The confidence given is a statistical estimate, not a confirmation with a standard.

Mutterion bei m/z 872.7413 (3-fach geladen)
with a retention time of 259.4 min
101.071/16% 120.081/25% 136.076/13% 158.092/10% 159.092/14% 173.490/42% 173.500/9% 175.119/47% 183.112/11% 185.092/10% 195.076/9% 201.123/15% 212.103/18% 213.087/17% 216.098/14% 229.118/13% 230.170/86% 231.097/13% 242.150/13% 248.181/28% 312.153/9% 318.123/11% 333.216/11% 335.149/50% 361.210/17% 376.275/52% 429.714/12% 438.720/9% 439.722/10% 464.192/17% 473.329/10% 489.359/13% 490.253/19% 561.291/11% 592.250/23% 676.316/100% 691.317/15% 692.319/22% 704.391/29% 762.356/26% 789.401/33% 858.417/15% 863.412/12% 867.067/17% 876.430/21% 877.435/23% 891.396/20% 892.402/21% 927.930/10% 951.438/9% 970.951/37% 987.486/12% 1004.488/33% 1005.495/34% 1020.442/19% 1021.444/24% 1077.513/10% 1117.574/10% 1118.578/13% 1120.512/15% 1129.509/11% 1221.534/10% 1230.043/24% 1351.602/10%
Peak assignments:
b4: 676.316
intact tag: 230.170
y2: 335.149
y1: 175.119
y16²⁺: 970.951
b7 M+1: 1005.495
b5: 789.401
b7: 1004.488
y6: 762.356
b6 M+1: 877.435
y4: 592.250
b6: 876.430
y7 M+1: 892.402
y7: 891.396
y8: 1020.442
b2: 490.253
parent-NH3³⁺: 867.067
b1: 361.210
y3: 464.192
immonium Q: 101.071
y5: 691.317
internal LS: 201.123
b6-H2O: 858.417
internal SQ: 216.098
internal DL: 229.118
internal QL: 242.150
b8 M+1: 1118.578
internal LS-H2O: 183.112
y2-NH3: 318.123
a1: 333.216
b3: 561.291
y1-NH3: 158.092
b8: 1117.574
Best candidate: [TMT6plex]-MEADLSQLQTEVEEAVQEC[Carbamidomethyl]R with a sodium ion in place of a proton (+21.982 Da) (unlocalised)
Match confidence: 90%
Other possibilities: n/a
Measured neutral mass: 2615.202 Da

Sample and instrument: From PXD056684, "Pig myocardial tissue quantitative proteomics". The sample originates from Sus scrofa domesticus. Experimental condition: strain: Large White; material: myocardial tissue. Protease: trypsin. The spectra come from Orbitrap Fusion, and fragmentation was by HCD.